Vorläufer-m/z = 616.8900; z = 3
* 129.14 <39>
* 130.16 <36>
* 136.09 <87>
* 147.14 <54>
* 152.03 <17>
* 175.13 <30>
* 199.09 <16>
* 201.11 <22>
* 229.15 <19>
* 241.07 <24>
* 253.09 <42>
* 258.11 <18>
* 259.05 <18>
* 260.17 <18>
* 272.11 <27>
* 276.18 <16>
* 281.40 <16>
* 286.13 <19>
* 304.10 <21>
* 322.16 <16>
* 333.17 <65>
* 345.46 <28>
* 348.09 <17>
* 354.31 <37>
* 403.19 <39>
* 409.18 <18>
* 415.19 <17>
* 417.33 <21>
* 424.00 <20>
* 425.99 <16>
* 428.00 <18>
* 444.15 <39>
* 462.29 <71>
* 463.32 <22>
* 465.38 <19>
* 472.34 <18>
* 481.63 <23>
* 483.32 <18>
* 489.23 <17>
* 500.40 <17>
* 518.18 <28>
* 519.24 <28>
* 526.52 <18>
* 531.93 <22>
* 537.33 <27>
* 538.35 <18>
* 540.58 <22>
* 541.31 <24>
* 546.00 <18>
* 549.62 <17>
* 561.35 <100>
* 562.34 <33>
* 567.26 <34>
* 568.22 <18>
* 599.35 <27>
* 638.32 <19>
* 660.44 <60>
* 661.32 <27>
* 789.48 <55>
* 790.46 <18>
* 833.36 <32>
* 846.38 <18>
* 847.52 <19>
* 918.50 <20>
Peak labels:
y(1) +K	147.14
y(2) +E	276.18
y(3) +G	333.17
y(4) +E	462.29
y(5) +V	561.35
y(5)^2	281.40
y(6) +V	660.44
y(7) +E	789.48
y(8) +E	918.50
b(2) +DH	253.09
y(1)-18	129.14
b(3)-98	322.16
b(4)-98	409.18
b(5)-98	537.33
b(7)-98^2	417.33
y(4) M+1	463.32
y(5) M+1	562.34
y(6) M+1	661.32
y(7) M+1	790.46
Possible identities: {"DHS[Phospho]SQS[Phospho]EEEVVEGEK": 0.55, "DHSS[Phospho]QS[Phospho]EEEVVEGEK": 0.30, "DHS[Phospho]S[Phospho]QSEEEVVEGEK": 0.10}
Too few site-determining ions to place the modification firmly.
Protein: BCL2/adenovirus E1B 19 kDa protein-interacting protein 3-like (Bnip3l, Q9Z2F7)
Position in protein: 114-128
Taxon: Mus musculus
Neutral mass: 1847.648 Da

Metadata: Derived from Mus musculus. Acquisition instrument: Orbitrap Fusion Lumos. Fragments were measured at unit resolution, so match them within 0.5 m/z.